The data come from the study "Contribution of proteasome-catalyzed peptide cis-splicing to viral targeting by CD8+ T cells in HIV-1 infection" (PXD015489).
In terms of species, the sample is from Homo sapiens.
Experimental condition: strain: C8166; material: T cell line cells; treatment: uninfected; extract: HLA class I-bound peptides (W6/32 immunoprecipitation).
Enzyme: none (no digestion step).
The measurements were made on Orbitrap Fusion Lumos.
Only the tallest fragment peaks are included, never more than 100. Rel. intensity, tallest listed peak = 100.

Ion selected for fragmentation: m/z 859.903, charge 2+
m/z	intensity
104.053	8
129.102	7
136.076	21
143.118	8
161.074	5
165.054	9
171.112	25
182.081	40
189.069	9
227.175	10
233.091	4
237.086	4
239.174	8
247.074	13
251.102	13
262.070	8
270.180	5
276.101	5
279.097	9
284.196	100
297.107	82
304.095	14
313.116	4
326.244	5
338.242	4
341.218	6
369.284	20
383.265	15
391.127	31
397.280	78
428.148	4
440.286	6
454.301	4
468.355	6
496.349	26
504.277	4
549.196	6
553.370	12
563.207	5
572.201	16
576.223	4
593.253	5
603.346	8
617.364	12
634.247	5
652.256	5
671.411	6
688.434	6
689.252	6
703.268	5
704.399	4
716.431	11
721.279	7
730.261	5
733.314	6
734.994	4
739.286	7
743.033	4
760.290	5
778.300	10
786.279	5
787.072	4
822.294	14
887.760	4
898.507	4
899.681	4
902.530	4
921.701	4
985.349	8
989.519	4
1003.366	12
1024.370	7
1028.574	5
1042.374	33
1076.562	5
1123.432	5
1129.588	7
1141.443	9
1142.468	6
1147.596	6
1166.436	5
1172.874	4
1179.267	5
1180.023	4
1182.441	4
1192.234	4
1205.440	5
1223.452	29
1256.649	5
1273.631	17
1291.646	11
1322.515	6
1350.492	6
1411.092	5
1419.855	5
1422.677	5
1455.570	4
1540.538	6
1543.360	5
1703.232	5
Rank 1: AVLLVGYGTDSASGMDY
Conf.: 0.99
Bond coverage: 12 of 16; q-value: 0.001; Source protein: Dipeptidyl peptidase 1 (CTSC, P53634); Position in protein: 406-422; Organism: Homo sapiens; Neutral mass: 1717.791 Da; Stretches of unproven order: A1-V2, G8-D10, S13-G14
Fragment annotation: y1 182.08, y2 297.11, y3 428.15, y5 572.20, y7 730.26, y10 1003.37, y11 1166.44, y12 1223.45, y13 1322.52, b2 171.11, b3 284.20, b4 397.28, b5 496.35, b6 553.37, b7 716.43, b10 989.52, b11 1076.56, b12 1147.60, b14 1291.65, b15 1422.68, y2-18 279.10, y10-18 985.35, y12-18 1205.44, b12-18 1129.59, b14-18 1273.63, a2 143.12, a4 369.28, a5 468.36, a7 688.43, int(GM-28) 161.07, int(GM) 189.07, int(LL) 227.18, int(MD) 247.07, int(LVG) 270.18, int(SGM) 276.10, int(GMD) 304.10, int(VLL) 326.24, int(LLVG) 383.27, int(SGMD) 391.13, immonium M 104.05, immonium Y 136.08